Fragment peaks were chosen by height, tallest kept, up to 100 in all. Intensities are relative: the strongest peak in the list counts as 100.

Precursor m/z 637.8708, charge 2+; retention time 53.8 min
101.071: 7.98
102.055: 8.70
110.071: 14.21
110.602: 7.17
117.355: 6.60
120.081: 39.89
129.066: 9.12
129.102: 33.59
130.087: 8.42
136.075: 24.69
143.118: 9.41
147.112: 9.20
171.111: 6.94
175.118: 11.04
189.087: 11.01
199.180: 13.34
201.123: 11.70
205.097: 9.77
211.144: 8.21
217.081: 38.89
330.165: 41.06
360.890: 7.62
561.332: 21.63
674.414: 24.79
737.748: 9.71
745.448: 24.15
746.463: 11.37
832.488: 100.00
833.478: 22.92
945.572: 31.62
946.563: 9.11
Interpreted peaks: y1 +R 175.118, y5 561.332, y6 +L 674.414, y7 +A 745.448, y8 +S 832.488, y9 +I 945.572, b2 +TD 217.081, b3 +L 330.165, a2 189.087, int. IS 201.123
First choice: TDLISALSLVSR - confident
Modifications: none; Molecular formula: C55H99N15O19; Calculated monoisotopic mass: 1273.7242 Da; Backbone bonds with an ion: 7 of 11; Protein match: Beta sliding clamp (dnaN, E6MIM8)

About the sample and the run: Organisms in this study: Anaerostipes caccae and Pseudoramibacter alactolyticus. Conditions of this sample: material: cells; time: mid-exponential phase. Proteins were proteolysed with trypsin. Precursors were fragmented using HCD; instrument: Q Exactive.